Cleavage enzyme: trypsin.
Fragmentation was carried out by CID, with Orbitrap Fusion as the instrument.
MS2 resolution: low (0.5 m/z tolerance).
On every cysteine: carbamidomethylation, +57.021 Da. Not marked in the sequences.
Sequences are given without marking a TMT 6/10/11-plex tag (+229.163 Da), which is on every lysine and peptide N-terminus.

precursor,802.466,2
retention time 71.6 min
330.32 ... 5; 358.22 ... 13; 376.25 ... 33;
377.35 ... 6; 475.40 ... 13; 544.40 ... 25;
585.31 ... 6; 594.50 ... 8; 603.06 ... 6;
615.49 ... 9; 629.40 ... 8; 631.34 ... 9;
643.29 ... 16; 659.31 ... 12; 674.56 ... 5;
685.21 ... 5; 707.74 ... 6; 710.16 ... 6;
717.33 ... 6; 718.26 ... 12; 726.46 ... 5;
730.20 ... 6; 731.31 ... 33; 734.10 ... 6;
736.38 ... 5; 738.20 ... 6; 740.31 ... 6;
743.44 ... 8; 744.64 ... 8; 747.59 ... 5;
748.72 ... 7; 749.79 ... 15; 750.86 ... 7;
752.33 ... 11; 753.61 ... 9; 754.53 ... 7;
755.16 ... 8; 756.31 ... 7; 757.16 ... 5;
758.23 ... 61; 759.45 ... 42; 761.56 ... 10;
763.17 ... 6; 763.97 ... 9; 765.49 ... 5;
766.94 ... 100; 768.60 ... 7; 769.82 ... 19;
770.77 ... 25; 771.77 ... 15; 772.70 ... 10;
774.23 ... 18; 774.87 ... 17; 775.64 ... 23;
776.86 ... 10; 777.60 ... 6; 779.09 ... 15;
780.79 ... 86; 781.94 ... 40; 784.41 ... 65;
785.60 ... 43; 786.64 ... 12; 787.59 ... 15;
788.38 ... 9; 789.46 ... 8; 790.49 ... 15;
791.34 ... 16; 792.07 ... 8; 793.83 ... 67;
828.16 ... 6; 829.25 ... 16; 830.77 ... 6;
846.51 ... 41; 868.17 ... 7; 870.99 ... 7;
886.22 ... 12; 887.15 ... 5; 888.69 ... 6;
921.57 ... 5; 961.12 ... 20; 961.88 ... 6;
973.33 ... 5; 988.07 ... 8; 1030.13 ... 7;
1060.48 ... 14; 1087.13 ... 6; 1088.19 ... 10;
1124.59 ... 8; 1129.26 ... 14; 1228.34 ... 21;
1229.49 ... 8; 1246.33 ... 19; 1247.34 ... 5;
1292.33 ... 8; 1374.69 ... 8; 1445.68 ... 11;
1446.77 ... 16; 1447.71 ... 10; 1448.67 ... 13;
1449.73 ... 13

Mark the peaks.
376.25 = y1 | 475.40 = y2 | 631.34 = y4 | 718.26 = y5 | 846.51 = y6 | 1060.48 = y8 | 544.40 = b2 | 643.29 = b3 | 758.23 = b4 | 886.22 = b5 | 973.33 = b6 | 1228.34 = b9 | 740.31 = b4-H2O | 730.20 = a4 | 358.22 = b1 or y1-H2O | 793.83 = prec-H2O++ | 377.35 = y1 13C | 887.15 = b5 13C

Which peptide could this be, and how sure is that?
#1 QWVDQSGVVK 99%